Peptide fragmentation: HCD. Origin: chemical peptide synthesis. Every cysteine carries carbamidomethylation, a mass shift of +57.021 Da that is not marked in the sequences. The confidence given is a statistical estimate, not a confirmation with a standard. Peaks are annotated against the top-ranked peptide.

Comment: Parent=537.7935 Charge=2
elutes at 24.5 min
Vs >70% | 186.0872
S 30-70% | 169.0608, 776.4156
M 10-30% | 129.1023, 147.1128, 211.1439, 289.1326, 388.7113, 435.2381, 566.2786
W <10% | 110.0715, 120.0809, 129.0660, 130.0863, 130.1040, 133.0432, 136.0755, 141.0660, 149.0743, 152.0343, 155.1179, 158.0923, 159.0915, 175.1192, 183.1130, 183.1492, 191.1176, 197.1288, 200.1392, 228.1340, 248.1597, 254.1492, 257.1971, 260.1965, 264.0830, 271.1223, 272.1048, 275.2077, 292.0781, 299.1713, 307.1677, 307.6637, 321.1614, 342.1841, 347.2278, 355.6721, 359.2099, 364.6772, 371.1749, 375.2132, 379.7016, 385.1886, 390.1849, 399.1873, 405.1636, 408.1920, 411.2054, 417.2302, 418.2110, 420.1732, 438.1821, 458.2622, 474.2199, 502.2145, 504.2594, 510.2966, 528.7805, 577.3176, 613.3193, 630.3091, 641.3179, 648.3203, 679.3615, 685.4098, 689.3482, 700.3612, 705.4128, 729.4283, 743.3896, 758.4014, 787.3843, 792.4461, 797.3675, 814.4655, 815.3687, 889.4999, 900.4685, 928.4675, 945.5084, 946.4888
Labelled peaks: 147.1128 y1+; 275.2077 y2+; 435.2381 y3+; 566.2786 y4+; 679.3615 y5+; 776.4156 y6+; 388.7113 y6++; 889.4999 y7+; 186.0872 b2+; 299.1713 b3+; 928.4675 b8+; 129.1023 y1-H2O+; 130.0863 y1-NH3+; 257.1971 y2-H2O+; 417.2302 y3-H2O+; 418.2110 y3-NH3+; 169.0608 b2-NH3+; 158.0923 a2+; 183.1492 IP-CO internal; 211.1439 IP internal; 264.0830 MC-CO internal; 289.1326 CK internal; 292.0781 MC internal; 342.1841 PLM internal; 405.1636 LMC internal; 420.1732 MCK internal; 502.2145 PLMC internal; 630.3091 PLMCK internal; 133.0432 C(cam) immonium; 130.1040 y1-H2O+ M+1
Candidate sequences:
1. GQIPLMCKK (99%)
PTMs: only the fixed ones | Chemical formula: C46H83N13O12S2 | Mass error: -0.1 ppm | Bond coverage: 7 of 8 | Measured neutral mass: 1073.572 Da